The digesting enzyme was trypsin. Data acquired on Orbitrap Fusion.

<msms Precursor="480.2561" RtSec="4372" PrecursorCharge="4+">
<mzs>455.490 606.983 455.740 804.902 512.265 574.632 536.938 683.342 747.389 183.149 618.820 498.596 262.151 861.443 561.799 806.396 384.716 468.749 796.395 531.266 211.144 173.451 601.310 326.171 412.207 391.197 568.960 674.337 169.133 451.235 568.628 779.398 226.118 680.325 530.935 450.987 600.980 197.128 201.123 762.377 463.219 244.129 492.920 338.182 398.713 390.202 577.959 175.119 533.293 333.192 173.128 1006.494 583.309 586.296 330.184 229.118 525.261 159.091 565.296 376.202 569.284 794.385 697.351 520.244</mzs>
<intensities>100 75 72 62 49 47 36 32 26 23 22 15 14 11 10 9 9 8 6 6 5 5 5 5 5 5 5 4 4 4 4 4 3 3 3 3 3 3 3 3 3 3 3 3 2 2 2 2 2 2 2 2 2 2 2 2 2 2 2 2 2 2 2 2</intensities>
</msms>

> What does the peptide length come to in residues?
Length: 16 residues.

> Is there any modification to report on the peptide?
The answer is no.

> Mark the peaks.
169.13 [a(2)] | 173.13 [int SI-CO] | 175.12 [y(1)] | 183.15 [int PI-CO] | 197.13 [b(2)] | 201.12 [int SI] | 211.14 [int PI] | 226.12 [y(5)+++] | 229.12 [int ID] | 244.13 [int DK] | 262.15 [y(2)] | 326.17 [int PID] | 390.20 [b(7)-NH3++] | 391.20 [y(3)] | 398.71 [b(7)++] | 412.21 [y(6)++] | 455.49 [y(15)++++] | 455.74 [y(15)++++ isotope] | 468.75 [y(7)++] | 498.60 [y(12)+++] | 512.27 [y(8)++] | 536.94 [y(13)+++] | 561.80 [y(9)++] | 574.63 [y(14)+++] | 583.31 [int PIDKE] | 606.98 [y(15)+++] | 618.82 [y(10)++] | 674.34 [y(11)-H2O++] | 683.34 [y(11)++] | 697.35 [int PIDKEN] | 747.39 [y(12)++] | 779.40 [b(7)-NH3] | 796.40 [y(13)-NH3++] | 804.90 [y(13)++] | 861.44 [y(14)++] | 1006.49 [y(8)-NH3]

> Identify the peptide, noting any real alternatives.
VPIDKENVSIFREESR, 99%